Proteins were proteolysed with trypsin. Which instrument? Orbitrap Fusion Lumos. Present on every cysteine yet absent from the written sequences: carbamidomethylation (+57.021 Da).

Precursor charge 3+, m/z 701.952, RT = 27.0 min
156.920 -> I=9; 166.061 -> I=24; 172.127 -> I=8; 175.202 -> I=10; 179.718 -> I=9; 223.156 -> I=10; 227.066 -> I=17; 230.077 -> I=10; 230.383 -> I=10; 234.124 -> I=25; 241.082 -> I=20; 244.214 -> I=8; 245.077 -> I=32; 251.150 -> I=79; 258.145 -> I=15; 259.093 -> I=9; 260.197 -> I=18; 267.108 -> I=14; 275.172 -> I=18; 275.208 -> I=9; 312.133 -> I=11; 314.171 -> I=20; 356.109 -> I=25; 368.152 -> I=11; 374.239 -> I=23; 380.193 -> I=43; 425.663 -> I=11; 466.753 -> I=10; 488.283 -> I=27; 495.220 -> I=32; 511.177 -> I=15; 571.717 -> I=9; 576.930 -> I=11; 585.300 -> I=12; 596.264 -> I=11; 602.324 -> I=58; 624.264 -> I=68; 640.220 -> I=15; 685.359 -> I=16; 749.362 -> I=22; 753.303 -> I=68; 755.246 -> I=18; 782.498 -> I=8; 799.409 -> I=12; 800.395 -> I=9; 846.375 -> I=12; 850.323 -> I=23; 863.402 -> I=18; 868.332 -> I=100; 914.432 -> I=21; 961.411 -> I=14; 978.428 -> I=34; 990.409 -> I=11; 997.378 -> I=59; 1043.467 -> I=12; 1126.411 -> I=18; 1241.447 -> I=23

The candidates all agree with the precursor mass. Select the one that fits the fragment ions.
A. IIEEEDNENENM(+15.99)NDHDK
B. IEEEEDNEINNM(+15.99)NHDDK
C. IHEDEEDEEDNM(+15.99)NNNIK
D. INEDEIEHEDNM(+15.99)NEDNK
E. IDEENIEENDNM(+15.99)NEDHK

The answer is IHEDEEDEEDNM(+15.99)NNNIK, option C.

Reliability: secure
Annotation:
260.197,y(2)
374.239,y(3)
488.283,y(4)
602.324,y(5)
749.362,y(6)
863.402,y(7)
978.428,y(8)
251.150,b(2)
380.193,b(3)
495.220,b(4)
624.264,b(5)
753.303,b(6)
868.332,b(7)
997.378,b(8)
1126.411,b(9)
1241.447,b(10)
585.300,y(5)-NH3
685.359,y(6)-CH4SO
799.409,y(7)-CH4SO
846.375,y(7)-NH3
914.432,y(8)-CH4SO
961.411,y(8)-NH3
368.152,b(6)-H2O++
850.323,b(7)-H2O
425.663,b(7)-H2O++
223.156,a(2)
596.264,a(5)
227.066,int ED-H2O
230.077,int DN
241.082,int EE-H2O
245.077,int ED
259.093,int EE
267.108,int HE
511.177,int HEDE